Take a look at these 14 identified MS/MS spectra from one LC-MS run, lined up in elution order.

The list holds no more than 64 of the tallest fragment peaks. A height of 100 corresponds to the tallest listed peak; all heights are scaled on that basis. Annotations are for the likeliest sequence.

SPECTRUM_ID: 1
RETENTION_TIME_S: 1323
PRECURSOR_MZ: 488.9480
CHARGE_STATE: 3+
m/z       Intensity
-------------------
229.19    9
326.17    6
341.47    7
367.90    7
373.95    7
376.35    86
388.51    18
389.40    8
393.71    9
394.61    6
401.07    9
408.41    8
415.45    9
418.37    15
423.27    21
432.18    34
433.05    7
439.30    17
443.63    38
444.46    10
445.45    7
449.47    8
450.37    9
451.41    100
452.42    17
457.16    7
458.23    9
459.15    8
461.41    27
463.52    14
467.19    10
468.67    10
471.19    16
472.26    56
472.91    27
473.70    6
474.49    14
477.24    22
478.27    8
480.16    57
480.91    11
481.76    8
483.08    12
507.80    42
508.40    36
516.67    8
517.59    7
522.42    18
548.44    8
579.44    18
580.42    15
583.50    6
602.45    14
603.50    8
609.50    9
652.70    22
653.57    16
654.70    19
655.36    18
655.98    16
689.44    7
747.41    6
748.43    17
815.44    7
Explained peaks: 408.41 [b4++] | 443.63 [b5++] | 451.41 [y1] | 457.16 [y6++] | 472.26 [b6++] | 483.08 [parent-H2O+++] | 522.42 [y2] | 579.44 [y3] | 815.44 [b4]
Best candidate: (+304.21)-FTFDAGAK(+304.21) 90%

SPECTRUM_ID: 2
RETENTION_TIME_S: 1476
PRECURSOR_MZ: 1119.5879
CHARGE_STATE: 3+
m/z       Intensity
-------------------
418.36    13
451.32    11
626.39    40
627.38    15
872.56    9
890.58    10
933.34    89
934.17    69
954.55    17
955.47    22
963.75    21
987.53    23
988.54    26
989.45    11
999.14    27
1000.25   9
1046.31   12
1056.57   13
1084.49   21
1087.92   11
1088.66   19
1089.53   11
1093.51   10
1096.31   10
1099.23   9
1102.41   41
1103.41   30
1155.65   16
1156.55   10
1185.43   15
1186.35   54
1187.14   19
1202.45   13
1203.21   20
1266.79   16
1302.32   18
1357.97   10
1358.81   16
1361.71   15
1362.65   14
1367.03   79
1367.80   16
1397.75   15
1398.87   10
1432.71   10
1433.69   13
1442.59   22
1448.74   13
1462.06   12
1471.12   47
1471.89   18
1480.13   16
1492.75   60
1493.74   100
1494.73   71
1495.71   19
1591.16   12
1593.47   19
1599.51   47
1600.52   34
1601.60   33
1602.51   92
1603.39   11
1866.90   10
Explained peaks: 418.36 [b1] | 626.39 [y5] | 627.38 [y5 isotope] | 872.56 [b7] | 933.34 [b14++] | 954.55 [y9] | 987.53 [b8] | 1088.66 [b9] | 1089.53 [b9 isotope] | 1102.41 [b18++] | 1202.45 [b20++] | 1357.97 [y25++ or b24-NH3++] | 1361.71 [b12] | 1362.65 [b12 isotope] | 1432.71 [b13] | 1492.75 [y15]
Best candidate: (+304.21)-LGPASAADTGSEAK(+304.21)PGALAEGAAEPEPQR 90%

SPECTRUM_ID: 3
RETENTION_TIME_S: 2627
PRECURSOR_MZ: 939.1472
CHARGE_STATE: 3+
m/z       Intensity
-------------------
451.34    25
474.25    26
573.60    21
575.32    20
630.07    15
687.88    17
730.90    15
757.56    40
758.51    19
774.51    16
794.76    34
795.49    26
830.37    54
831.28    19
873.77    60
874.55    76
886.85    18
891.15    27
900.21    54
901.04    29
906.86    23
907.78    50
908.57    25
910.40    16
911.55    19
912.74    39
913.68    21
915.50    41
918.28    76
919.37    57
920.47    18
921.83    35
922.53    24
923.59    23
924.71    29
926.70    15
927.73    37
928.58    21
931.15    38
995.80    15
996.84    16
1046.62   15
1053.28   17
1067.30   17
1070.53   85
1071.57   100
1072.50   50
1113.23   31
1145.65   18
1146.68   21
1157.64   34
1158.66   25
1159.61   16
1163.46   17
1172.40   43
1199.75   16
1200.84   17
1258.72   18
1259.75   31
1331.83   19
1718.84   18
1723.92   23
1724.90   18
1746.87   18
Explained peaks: 474.25 [y4] | 575.32 [y5] | 630.07 [b11++] | 794.76 [b16++] | 830.37 [b17++] | 873.77 [b18++] | 918.28 [b7] | 919.37 [b7 isotope] | 921.83 [b19++] | 1046.62 [b9] | 1070.53 [y10] | 1145.65 [b10] | 1157.64 [y11] | 1158.66 [y11 isotope] | 1258.72 [b11]
Best candidate: (+304.21)-EIGGGEAGAVIGGSAGASPPSTLTPDSR 90%

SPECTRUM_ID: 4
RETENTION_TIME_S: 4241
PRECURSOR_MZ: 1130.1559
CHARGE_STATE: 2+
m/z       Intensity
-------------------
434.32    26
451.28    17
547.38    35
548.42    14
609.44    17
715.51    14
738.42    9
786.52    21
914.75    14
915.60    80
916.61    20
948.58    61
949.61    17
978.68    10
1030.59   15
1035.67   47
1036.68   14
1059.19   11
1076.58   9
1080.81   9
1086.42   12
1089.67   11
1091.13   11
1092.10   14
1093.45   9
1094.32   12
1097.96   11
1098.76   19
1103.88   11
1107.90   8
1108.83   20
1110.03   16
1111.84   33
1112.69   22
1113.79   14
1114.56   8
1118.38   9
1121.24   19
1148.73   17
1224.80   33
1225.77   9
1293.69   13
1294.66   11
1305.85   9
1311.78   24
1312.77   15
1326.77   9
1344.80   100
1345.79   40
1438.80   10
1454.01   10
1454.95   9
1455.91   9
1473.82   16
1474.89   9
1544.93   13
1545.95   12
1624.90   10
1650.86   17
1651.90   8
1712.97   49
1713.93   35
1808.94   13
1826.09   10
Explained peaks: 434.32 [b1] | 451.28 [y1] | 547.38 [b2] | 548.42 [b2 isotope] | 609.44 [y3] | 715.51 [b4] | 738.42 [y4] | 786.52 [b5] | 915.60 [b6] | 916.61 [b6 isotope] | 948.58 [y6] | 949.61 [y6 isotope] | 1035.67 [y7] | 1036.68 [y7 isotope] | 1111.84 [b8] | 1112.69 [b8 isotope] | 1121.24 [parent-H2O++] | 1148.73 [y8] | 1224.80 [b9] | 1225.77 [b9 isotope] | 1293.69 [b10-H2O] | 1294.66 [b10-H2O isotope] | 1311.78 [b10] | 1312.77 [b10 isotope] | 1344.80 [y10] | 1345.79 [y10 isotope] | 1473.82 [y11] | 1474.89 [y11 isotope] | 1544.93 [y12] | 1545.95 [y12 isotope] | 1650.86 [b13] | 1651.90 [b13 isotope] | 1712.97 [y14] | 1713.93 [y14 isotope] | 1808.94 [b15] | 1826.09 [y15]
Best candidate: (+304.21)-ELPAAEPVLSPLEGTK(+304.21) 99%

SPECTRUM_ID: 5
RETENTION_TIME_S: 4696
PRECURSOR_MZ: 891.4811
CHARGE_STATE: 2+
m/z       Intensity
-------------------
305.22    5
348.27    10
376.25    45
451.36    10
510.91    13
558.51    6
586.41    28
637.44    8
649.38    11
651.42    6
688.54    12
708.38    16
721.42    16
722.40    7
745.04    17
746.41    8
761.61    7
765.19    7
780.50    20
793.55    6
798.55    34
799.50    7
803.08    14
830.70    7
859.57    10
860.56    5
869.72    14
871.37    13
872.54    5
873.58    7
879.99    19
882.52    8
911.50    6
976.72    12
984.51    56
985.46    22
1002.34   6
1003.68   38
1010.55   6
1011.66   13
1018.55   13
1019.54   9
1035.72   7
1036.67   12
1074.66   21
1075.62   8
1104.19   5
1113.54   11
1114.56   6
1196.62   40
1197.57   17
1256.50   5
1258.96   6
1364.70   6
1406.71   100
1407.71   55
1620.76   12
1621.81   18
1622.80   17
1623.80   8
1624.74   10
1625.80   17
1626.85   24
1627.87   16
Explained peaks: 348.27 [a1] | 376.25 [b1] | 558.51 [a3] | 586.41 [b3] | 708.38 [y6] | 780.50 [b5-H2O] | 798.55 [b5] | 799.50 [b5 isotope] | 871.37 [y7] | 872.54 [y7 isotope] | 882.52 [parent-H2O++] | 911.50 [b6] | 984.51 [y8] | 985.46 [y8 isotope] | 1074.66 [b7] | 1075.62 [b7 isotope] | 1196.62 [y10] | 1197.57 [y10 isotope] | 1406.71 [y12] | 1407.71 [y12 isotope]
Best candidate: (+304.21)-APLPDLYPFGTMR 90%

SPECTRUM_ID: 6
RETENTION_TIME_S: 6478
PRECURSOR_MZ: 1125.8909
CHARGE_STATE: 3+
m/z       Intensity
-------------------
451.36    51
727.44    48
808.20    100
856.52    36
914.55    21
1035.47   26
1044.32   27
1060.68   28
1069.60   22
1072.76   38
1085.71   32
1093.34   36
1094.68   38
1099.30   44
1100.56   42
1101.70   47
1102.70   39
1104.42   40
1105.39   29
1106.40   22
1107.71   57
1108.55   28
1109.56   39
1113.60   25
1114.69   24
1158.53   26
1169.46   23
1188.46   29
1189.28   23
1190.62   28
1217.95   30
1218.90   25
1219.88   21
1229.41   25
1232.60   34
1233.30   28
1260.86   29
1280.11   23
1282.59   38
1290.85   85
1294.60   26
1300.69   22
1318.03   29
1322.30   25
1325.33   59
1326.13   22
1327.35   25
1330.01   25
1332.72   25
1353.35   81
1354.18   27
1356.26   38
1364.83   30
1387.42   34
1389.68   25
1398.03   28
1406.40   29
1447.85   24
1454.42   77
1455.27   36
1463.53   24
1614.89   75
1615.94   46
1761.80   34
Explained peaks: 727.44 [y6] | 856.52 [y7] | 1072.76 [b16++] | 1113.60 [y9-H2O] | 1188.46 [y21++] | 1232.60 [y10] | 1260.86 [b19++] | 1325.33 [b20++] | 1364.83 [b21-H2O++] | 1614.89 [b11] | 1615.94 [b11 isotope] | 1761.80 [y15]
Best candidate: (+304.21)-EYYIQLESGQVPVYAVTFQEPENDPR 90%

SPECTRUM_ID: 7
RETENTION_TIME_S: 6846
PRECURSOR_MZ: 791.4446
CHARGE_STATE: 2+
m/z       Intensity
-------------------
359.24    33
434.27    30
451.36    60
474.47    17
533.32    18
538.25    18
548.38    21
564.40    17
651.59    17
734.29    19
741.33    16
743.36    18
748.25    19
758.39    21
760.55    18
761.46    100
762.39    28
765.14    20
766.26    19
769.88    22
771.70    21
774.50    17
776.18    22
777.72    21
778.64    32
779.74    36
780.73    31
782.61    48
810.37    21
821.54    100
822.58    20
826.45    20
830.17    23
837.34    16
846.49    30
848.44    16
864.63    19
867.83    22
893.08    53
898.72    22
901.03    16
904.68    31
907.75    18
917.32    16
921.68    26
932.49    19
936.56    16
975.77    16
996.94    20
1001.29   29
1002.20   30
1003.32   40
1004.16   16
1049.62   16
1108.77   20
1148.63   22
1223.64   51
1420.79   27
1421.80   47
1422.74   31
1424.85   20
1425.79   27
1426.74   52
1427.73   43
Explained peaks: 359.24 [y3] | 434.27 [b1] | 533.32 [b2] | 734.29 [y6] | 743.36 [b4-H2O] | 761.46 [b4] | 762.39 [b4 isotope] | 782.61 [parent-H2O++] | 821.54 [y7] | 822.58 [y7 isotope] | 848.44 [b5] | 936.56 [y8] | 1049.62 [y9] | 1108.77 [b7] | 1148.63 [y10] | 1223.64 [b8]
Best candidate: (+304.21)-EVLDSFLDLAR 99%

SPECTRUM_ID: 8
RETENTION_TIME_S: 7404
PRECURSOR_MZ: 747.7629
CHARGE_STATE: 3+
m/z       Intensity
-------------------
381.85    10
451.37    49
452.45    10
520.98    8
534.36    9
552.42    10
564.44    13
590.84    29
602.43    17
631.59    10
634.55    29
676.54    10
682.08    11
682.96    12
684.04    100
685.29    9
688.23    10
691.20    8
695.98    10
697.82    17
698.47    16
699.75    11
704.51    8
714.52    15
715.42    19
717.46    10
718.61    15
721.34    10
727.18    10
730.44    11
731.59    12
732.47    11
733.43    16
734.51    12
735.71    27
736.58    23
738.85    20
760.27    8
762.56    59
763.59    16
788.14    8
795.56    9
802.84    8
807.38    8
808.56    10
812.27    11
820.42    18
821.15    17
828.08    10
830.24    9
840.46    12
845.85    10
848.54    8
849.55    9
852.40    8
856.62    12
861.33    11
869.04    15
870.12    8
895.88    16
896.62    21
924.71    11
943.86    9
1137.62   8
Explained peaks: 451.37 [y1] | 452.45 [y1 isotope] | 534.36 [b7++ or y2-H2O] | 552.42 [y2] | 590.84 [b8++] | 684.04 [b9++] | 762.56 [y4] | 763.59 [y4 isotope] | 830.24 [y12++] | 845.85 [b12++]
Best candidate: (+304.21)-YDNEAIGLWLPLTK(+304.21) 90%

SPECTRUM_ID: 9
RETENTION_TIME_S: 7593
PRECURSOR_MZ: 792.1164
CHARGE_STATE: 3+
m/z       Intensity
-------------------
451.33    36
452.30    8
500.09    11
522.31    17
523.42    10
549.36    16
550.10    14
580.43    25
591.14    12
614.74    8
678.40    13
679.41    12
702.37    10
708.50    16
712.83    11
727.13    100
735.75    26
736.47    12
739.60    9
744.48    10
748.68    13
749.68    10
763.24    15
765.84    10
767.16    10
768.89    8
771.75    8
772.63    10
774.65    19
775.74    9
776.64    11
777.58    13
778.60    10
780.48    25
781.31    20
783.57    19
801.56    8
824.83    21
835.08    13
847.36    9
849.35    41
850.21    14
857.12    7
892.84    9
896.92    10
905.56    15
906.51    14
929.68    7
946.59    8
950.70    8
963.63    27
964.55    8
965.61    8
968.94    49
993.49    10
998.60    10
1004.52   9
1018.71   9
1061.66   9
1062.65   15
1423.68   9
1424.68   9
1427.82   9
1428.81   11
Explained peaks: 591.14 [y5] | 614.74 [b9++] | 678.40 [y6] | 702.37 [b4] | 735.75 [b11++] | 783.57 [b5-H2O or b12-H2O++] | 801.56 [b5] | 849.35 [b13++] | 892.84 [b14++] | 905.56 [y8] | 929.68 [b6] | 998.60 [b7-H2O] | 1018.71 [y9]
Best candidate: (+304.21)-ALNVVQSVLQINLSNSTNR 90%

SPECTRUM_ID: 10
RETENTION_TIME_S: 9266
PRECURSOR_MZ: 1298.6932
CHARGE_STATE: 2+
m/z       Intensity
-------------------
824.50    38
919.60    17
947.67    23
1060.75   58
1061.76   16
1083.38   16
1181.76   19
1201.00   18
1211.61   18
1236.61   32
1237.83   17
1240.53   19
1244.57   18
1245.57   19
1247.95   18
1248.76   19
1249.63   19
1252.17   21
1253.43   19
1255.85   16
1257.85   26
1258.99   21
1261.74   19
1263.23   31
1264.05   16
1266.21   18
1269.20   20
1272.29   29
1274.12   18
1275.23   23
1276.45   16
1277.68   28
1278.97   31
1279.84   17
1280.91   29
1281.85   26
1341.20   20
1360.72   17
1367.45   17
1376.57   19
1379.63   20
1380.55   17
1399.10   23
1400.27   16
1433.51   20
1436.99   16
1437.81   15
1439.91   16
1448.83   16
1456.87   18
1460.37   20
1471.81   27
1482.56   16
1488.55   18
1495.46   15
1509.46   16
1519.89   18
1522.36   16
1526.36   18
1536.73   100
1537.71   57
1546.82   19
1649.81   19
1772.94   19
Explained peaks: 824.50 [y6] | 919.60 [a6] | 947.67 [b6] | 1060.75 [b7] | 1061.76 [b7 isotope] | 1181.76 [y9] | 1439.91 [y11] | 1536.73 [y12] | 1537.71 [y12 isotope] | 1649.81 [y13] | 1772.94 [b13]
Best candidate: (+304.21)-ILTNSNLPEEELDFFEILR 90%

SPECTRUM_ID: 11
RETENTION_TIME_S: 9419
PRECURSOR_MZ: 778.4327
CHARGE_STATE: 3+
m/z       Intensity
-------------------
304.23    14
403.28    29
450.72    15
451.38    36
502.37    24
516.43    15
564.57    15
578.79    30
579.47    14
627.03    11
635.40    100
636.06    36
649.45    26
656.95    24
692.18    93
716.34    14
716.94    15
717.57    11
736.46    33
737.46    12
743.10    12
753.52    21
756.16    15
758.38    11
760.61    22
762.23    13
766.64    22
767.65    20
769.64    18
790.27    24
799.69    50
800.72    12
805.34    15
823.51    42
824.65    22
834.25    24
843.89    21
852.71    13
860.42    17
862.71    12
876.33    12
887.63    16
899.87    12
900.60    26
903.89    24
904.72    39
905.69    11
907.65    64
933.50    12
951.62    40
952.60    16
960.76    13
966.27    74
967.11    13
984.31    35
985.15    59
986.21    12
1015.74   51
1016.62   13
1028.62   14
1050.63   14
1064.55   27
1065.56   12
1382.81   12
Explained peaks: 304.23 [y2] | 403.28 [y3] | 502.37 [y4] | 635.40 [b8++] | 649.45 [y5] | 692.18 [b9++] | 736.46 [y6] | 737.46 [y6 isotope] | 753.52 [b4] | 756.16 [b10++] | 799.69 [b11++] | 823.51 [y7] | 824.65 [y7 isotope] | 834.25 [b12-H2O++] | 900.60 [b5] | 907.65 [b13-H2O++] | 933.50 [y8-H2O] | 951.62 [y8] | 952.60 [y8 isotope] | 966.27 [b14++] | 1015.74 [b15++] | 1028.62 [b6] | 1064.55 [y9] | 1065.56 [y9 isotope] | 1382.81 [b9]
Best candidate: (+304.21)-TFSLFQQLIQSSFVVER 99%

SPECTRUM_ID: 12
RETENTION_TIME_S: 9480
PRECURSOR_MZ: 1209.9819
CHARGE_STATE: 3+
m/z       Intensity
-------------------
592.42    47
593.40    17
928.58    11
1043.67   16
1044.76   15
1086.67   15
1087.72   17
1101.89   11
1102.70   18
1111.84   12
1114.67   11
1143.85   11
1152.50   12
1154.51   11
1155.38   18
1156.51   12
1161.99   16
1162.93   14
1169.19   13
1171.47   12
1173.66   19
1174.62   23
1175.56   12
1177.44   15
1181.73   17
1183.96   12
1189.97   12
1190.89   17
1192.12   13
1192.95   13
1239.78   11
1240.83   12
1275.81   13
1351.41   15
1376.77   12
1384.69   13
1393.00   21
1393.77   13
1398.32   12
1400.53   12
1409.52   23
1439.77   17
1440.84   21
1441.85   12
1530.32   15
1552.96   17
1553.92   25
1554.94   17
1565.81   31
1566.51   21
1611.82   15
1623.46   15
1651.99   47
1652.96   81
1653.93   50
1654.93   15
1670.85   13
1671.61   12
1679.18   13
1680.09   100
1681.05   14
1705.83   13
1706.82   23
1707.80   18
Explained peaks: 592.42 [b3] | 593.40 [b3 isotope] | 928.58 [y8] | 1043.67 [b7] | 1086.67 [y10] | 1173.66 [y11] | 1192.95 [b19++] | 1239.78 [b9] | 1439.77 [b11] | 1552.96 [b12] | 1611.82 [y30++] | 1651.99 [b13] | 1679.18 [b29++]
Best candidate: (+304.21)-TSVPPQEPVSIIVPIIYDMASGTTQQADIPR 90%

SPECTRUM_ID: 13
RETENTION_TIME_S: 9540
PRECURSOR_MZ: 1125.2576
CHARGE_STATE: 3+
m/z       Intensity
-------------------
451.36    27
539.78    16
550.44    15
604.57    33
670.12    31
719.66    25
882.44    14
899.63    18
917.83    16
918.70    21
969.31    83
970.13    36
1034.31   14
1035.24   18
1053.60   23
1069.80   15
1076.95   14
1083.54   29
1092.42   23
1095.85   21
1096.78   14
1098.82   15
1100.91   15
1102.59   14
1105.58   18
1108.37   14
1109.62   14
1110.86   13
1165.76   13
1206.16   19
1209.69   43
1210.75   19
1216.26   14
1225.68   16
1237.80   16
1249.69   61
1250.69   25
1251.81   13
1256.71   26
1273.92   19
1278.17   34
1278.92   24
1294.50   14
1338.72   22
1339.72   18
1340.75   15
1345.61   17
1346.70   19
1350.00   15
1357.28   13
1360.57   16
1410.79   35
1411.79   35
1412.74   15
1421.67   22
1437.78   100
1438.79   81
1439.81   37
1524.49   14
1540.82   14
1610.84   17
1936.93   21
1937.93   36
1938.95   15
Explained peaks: 670.12 [b9++] | 882.44 [b5 or b13++] | 917.83 [b14++] | 969.31 [y17++] | 1109.62 [y9-H2O] | 1225.68 [b8 or y10-NH3] | 1237.80 [y22-H2O++] | 1338.72 [b9] | 1339.72 [b9 isotope] | 1410.79 [y12] | 1437.78 [b10] | 1438.79 [b10 isotope] | 1610.84 [y14] | 1936.93 [y17]
Best candidate: (+304.21)-VMSEMLTELVPTQAEPADLELLQELNR 90%

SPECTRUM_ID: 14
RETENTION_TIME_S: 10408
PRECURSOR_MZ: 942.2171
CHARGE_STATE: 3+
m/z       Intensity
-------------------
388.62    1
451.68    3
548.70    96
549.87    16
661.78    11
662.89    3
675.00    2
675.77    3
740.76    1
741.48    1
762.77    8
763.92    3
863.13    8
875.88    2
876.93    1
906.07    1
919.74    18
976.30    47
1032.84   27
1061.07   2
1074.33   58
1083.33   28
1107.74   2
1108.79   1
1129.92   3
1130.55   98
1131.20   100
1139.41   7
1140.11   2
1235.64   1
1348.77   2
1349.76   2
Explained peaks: 451.68 [y1] | 548.70 [y2] | 549.87 [y2 isotope] | 661.78 [y3] | 662.89 [y3 isotope] | 762.77 [y4] | 763.92 [y4 isotope] | 875.88 [y5] | 876.93 [y5 isotope] | 1130.55 [b17-H2O++]
Best candidate: (+304.21)-LLSQDFVQIMEDIILTLPK(+304.21) 90%

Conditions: The sample is from Homo sapiens. HEK293T cells were subjected to Torin1 treatment or withdrawal of single amino acids, and newly synthesized proteins were labelled with azidohomoalanine, enriched on streptavidin and quantified by TMTpro 16plex. Experimental condition: strain: HEK293T; material: cultured cells; extract: AHA-labelled newly synthesized proteins, streptavidin enrichment. Protease used: trypsin. Acquisition: CID on Orbitrap Fusion Lumos. MS2 resolution: low (0.5 m/z tolerance).